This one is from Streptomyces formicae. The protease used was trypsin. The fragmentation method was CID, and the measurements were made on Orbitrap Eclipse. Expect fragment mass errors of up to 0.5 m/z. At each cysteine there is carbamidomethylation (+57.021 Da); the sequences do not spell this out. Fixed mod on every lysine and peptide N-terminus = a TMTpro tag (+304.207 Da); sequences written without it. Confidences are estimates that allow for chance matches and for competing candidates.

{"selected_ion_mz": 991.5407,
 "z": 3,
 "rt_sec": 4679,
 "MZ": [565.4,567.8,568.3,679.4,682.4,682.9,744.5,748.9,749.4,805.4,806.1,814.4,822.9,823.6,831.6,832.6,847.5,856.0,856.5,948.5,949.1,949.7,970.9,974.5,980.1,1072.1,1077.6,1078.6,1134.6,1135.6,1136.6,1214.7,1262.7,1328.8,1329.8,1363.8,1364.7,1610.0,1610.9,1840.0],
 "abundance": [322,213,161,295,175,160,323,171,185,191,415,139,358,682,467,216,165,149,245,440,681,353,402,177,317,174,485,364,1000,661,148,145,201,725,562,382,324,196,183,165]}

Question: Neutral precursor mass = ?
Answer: 2971.600 Da, from (m/z − 1.00728) × 3.

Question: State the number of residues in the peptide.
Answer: Residue count: 23.

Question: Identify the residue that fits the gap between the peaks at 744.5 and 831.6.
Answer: Taking the difference yields 87.1, in agreement with serine (S), residue mass 87.0.

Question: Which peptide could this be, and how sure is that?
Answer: LVQVSPANTNPALTQGPDWNGGK (prob. 99%)

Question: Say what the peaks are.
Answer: y3 = 565.4, y8 2+ = 567.8, y4 = 679.4, y10 2+ = 682.4, b4 = 744.5, b12 2+ = 749.4, b13 2+ = 805.4, y13 2+ = 822.9, b5 = 831.6, b5 isotope = 832.6, b14 2+ = 856.0, b16 2+ = 948.5, y7 = 1077.6, y7 isotope = 1078.6, y8 = 1134.6, y8 isotope = 1135.6, b9 = 1214.7, y9 = 1262.7, b10 = 1328.8, b10 isotope = 1329.8, y10 = 1363.8, y10 isotope = 1364.7, b13 = 1610.0, b13 isotope = 1610.9

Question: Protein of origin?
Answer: Branched-chain amino acid ABC transporter, amino acid-binding protein (KY5_1964, A0A291Q5U5), residues 133 to 155.

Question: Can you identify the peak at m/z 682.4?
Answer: m/z 682.4: y10 2+, the last 10 residues (TQGPDWNGGK), charge 2+.